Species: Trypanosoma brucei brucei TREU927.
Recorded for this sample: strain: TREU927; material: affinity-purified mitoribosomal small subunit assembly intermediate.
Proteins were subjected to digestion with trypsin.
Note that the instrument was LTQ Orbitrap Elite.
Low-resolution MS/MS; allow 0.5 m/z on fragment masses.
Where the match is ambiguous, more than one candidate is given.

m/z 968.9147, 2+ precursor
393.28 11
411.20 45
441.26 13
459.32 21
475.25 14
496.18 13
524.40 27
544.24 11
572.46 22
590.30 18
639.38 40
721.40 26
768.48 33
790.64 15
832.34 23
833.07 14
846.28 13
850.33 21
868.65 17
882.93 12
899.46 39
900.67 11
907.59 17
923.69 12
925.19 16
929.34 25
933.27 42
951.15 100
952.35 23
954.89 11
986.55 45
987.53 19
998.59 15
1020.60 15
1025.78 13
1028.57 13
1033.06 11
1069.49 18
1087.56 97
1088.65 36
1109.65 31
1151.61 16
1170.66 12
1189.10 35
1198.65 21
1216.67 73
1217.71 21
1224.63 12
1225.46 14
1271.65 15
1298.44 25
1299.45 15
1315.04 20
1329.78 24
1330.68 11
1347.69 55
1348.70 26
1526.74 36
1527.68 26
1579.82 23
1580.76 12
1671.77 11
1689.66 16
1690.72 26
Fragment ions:
411.20  y3+ +YTK
524.40  y4+ +L
639.38  y5+ +D
768.48  y6+ +E
899.46  y7+ +M
986.55  y8+ +S
1087.56  y9+ +T
1216.67  y10+ +E
1347.69  y11+ +M
1579.82  y13+ +TM
790.64  y13++
459.32  b4+
590.30  b5+ +M
721.40  b6+ +M
850.33  b7+ +E
1298.44  b11+
1526.74  b13+ +DL
1689.66  b14+ +Y
393.28  y3-H2O+
1198.65  y10-H2O+
441.26  b4-H2O+
832.34  b7-H2O+
1151.61  b10-H2O+
1671.77  b14-H2O+
987.53  y8+ iso1
1088.65  y9+ iso1
1217.71  y10+ iso1
1299.45  b11+ iso1
1348.70  y11+ iso1
1527.68  b13+ iso1
1580.76  y13+ iso1
Match: DIETMMETSMEDLYTK, 99%
Modifications: none | Error: -0.2 ppm | Share of listed intensity explained: 58% | Cleavages seen: 12 of 15 | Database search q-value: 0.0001 | Organism: Trypanosoma brucei | Order not fixed by the main ion series: D1-E3, T15-K16